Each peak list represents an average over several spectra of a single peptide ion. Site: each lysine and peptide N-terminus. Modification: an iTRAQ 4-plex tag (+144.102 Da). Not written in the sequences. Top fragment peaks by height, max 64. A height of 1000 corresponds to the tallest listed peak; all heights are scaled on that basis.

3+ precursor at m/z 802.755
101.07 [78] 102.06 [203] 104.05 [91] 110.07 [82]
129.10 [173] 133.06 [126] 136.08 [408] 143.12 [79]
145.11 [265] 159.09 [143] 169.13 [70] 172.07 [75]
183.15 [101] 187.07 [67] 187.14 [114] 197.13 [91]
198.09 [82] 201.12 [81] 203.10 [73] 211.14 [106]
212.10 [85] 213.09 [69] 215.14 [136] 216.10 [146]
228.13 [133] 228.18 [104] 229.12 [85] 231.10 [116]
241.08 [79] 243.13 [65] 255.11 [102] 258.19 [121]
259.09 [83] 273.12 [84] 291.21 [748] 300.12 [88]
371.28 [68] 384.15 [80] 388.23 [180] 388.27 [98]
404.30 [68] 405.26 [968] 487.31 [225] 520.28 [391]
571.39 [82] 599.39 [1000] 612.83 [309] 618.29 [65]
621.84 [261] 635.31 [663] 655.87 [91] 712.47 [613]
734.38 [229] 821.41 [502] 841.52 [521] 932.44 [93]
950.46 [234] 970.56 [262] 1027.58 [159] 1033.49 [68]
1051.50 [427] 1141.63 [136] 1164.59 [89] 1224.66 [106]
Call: ILDLLEEGNTLTESVDDNK
Estimated confidence: confident
Monoisotopic mass: 2405.2417 Da
Cleavages seen: 17 of 18
Residues whose order the peaks leave open: D3-L4
Peaks accounted for:
- b4, 599.39
- y2, 405.26
- y1, 291.21
- y4, 635.31
- b5, 712.47
- b6, 841.52
- y6, 821.41
- y8, 1051.50
- y3, 520.28
- whole tag, 145.11
- b7, 970.56
- y7, 950.46
- y5, 734.38
- E immonium, 102.06
- y2-NH3, 388.23
- b8, 1027.58
- internal NT, 216.10
- internal TL, 215.14
- b9, 1141.63
- b1, 258.19
- internal TE, 231.10
- internal TL-CO, 187.14
- b10-H2O, 1224.66
- internal GNT-H2O, 255.11
- y7-H2O, 932.44
- internal TL-H2O, 197.13
- y9, 1164.59
- internal LD, 229.12
- internal GNT, 273.12
- internal EE, 259.09
- internal NT-H2O, 198.09
- a4, 571.39
- internal LD-CO, 201.12
- internal EE-H2O, 241.08
- internal GN, 172.07
- internal TE-CO, 203.10
- internal TE-H2O, 213.09
- y8-H2O, 1033.49
- b2, 371.28
- internal EG, 187.07
- internal LE, 243.13
- y4-NH3, 618.29

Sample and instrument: The sample was sourced from Plasmodium falciparum. Method used for fragmentation: HCD.